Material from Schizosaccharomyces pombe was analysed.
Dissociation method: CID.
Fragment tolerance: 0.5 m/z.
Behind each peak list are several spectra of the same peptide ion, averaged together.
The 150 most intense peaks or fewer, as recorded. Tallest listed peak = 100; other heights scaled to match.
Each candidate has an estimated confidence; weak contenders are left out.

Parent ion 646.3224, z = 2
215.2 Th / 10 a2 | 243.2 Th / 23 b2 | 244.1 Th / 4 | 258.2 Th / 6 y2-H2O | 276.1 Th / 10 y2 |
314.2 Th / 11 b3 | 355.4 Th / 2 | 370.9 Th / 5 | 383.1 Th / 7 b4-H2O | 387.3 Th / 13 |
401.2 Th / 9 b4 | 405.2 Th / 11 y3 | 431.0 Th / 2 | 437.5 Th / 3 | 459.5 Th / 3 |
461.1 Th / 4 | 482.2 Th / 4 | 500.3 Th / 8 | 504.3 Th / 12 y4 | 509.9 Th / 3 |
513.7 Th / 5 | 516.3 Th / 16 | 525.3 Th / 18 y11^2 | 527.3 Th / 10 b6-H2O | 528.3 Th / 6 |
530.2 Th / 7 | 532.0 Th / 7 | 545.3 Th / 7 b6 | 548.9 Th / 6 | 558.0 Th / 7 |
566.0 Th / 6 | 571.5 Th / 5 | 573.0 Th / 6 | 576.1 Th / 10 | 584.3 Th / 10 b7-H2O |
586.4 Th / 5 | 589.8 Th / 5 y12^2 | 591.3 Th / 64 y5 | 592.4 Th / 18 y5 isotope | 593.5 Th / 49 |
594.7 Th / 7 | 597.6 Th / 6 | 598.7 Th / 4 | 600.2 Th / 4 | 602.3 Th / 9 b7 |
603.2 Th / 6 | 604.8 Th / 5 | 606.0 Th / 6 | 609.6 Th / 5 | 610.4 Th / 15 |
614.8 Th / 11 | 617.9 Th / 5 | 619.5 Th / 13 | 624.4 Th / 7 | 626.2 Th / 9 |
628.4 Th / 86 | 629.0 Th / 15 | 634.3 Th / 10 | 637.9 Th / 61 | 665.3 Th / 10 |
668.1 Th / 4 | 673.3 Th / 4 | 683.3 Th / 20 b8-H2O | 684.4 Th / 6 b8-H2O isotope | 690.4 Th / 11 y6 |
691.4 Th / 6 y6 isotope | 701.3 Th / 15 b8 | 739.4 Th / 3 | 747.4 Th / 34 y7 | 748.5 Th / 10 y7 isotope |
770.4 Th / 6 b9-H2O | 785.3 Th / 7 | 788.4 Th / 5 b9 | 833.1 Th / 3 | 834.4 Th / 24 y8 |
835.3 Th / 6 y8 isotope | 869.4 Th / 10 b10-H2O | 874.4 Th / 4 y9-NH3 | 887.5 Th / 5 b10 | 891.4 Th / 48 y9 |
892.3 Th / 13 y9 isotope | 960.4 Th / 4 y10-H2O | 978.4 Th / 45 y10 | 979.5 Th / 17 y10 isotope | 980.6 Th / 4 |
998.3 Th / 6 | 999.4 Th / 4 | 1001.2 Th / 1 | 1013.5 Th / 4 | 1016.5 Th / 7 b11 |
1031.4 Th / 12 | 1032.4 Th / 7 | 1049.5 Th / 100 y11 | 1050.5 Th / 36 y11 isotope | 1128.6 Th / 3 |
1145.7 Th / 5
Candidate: LEASGSGVSVEEK (secure, 99%)
PTMs: none | Intensity explained: 56% | Source protein: SAGA complex/transcription factor TFIID complex subunit Taf5 (taf5, O13282) | Location: 34-46 | Protein's organism: Schizosaccharomyces pombe | Stretches of unproven order: E12-K13